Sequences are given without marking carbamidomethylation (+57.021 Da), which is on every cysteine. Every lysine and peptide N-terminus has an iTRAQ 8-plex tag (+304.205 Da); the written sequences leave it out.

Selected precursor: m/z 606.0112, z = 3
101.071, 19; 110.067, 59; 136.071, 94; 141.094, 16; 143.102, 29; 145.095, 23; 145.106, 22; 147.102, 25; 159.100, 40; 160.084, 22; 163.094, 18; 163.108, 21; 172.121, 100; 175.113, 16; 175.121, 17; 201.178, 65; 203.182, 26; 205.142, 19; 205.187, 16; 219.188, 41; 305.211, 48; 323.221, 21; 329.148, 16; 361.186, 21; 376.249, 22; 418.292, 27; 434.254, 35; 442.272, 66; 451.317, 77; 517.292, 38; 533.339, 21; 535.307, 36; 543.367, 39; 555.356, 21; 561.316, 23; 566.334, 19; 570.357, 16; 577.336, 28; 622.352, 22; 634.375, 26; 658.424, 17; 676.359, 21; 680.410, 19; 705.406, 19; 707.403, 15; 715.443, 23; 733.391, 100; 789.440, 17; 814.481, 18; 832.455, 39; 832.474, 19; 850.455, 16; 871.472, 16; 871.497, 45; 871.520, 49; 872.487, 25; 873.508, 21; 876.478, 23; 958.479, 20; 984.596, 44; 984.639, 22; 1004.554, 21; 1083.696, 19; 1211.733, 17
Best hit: HYQVLGGVDVVAVR (secure, 99%)
Mods: only the fixed ones; Formula: C75[13C]7H134N23[15N]O22; Calculated mass: 1815.0310 Da; Error: -10.6 ppm; Backbone bonds with an ion: 8 of 13; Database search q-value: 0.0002; Observed mass: 1815.012 Da; Order not shown by the fragments: G7-D9, V10-V13
Fragment annotation: 101.071: Q immonium | 175.121: y1 | 305.211: tag ion | 329.148: internal-GGVD | 442.272: b1 | 543.367: y5 | 577.336: a2 | 705.406: a3 | 733.391: b3 | 814.481: y8 | 832.455: b4 | 871.497: y9 | 984.596: y10 | 1211.733: y12

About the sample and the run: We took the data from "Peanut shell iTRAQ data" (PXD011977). Sample from Arachis hypogaea. Proteins were subjected to digestion with trypsin. Spectrometer: TripleTOF 5600.